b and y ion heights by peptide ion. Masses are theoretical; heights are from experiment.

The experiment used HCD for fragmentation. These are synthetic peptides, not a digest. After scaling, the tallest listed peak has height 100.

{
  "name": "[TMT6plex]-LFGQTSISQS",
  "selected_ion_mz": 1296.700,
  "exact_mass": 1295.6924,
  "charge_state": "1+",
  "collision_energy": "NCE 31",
  "ms2": [[234.108,2,"y2"],[321.140,3,"y3"],[343.254,54,"b1"],[490.323,46,"b2"],[547.344,27,"b3"],[622.304,2,"y6"],[675.403,68,"b4"],[776.450,52,"b5"],[863.482,100,"b6"],[954.453,3,"y9"],[976.567,68,"b7"],[1063.599,37,"b8"],[1191.657,26,"b9"]]
}

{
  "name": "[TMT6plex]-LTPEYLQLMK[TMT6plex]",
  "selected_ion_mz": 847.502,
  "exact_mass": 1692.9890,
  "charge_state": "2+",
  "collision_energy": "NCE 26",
  "ms2": [[343.254,57,"b1"],[376.276,67,"y1"],[444.302,95,"b2"],[507.316,20,"y2"],[620.400,20,"y3"],[625.854,6,"y8^2"],[670.397,14,"b4"],[748.459,21,"y4"],[833.461,17,"b5"],[861.543,20,"y5"],[946.545,14,"b6"],[1024.606,13,"y6"],[1074.603,15,"b7"],[1187.687,17,"b8"],[1250.702,100,"y8"],[1318.728,16,"b9"],[1351.749,38,"y9"]]
}

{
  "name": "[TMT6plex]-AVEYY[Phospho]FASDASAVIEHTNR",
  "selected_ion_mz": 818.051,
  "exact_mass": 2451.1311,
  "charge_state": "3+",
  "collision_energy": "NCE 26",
  "ms2": [[175.119,16,"y1"],[289.162,15,"y2"],[301.207,8,"b1"],[328.659,11,"y5^2"],[390.210,26,"y3"],[434.735,24,"y7^2"],[470.254,18,"y8^2"],[513.770,26,"y9^2"],[527.268,52,"y4"],[549.289,22,"y10^2"],[606.802,15,"y11^2"],[650.318,26,"y12^2"],[656.311,65,"y5"],[692.382,32,"b4"],[769.395,100,"y6"],[868.464,51,"y7"],[935.411,84,"b5"],[939.501,36,"y8"],[1026.533,49,"y9"],[1082.480,39,"b6"],[1153.517,33,"b7"],[1212.597,19,"y11"],[1299.629,31,"y12"]]
}

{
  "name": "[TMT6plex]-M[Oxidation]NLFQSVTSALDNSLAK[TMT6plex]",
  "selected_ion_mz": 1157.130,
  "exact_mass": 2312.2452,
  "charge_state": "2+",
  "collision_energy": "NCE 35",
  "ms2": [[376.276,100,"y1"],[377.206,16,"b1"],[447.313,65,"y2"],[491.249,19,"b2"],[560.397,26,"y3"],[604.333,23,"b3"],[647.429,23,"y4"],[751.401,23,"b4"],[761.472,95,"y5"],[876.499,44,"y6"],[879.460,21,"b5"],[966.492,14,"b6"],[989.583,37,"y7"],[1060.620,30,"y8"],[1065.560,16,"b7"],[1147.652,49,"y9"],[1166.608,9,"b8"],[1248.700,67,"y10"],[1253.640,5,"b9"],[1324.677,7,"b10"],[1347.768,26,"y11"],[1434.800,49,"y12"],[1437.761,5,"b11"],[1552.788,9,"b12"],[1562.859,28,"y13"],[1666.831,2,"b13"],[1709.927,23,"y14"],[1753.863,2,"b14"],[1823.011,5,"y15"],[1937.054,7,"y16"]]
}

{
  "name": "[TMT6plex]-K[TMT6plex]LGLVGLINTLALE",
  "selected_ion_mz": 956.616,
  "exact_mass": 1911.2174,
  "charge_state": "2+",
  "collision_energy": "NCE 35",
  "ms2": [[148.060,4,"y1"],[261.145,9,"y2"],[570.399,100,"b7^2"],[587.428,9,"b1"],[626.941,72,"b8^2"],[683.963,96,"b9^2"],[700.512,4,"b2"],[734.487,66,"b10^2"],[757.534,4,"b3"],[791.029,16,"b11^2"],[826.547,14,"b12^2"],[870.618,10,"b4"],[883.089,1,"b13^2"],[969.686,11,"b5"],[1026.708,11,"b6"],[1139.792,16,"b7"],[1252.876,7,"b8"],[1366.919,3,"b9"],[1467.966,1,"b10"]]
}

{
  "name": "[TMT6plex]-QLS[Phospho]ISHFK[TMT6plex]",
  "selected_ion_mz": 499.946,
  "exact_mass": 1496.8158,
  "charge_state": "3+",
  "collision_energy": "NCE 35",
  "ms2": [[120.081,2,"immonium F"],[330.705,45,"y3^2"],[358.229,12,"b1"],[374.221,11,"y4^2"],[376.276,51,"y1"],[430.763,6,"y5^2"],[471.313,8,"b2"],[523.344,100,"y2"],[660.403,9,"y3"],[747.435,6,"y4"]]
}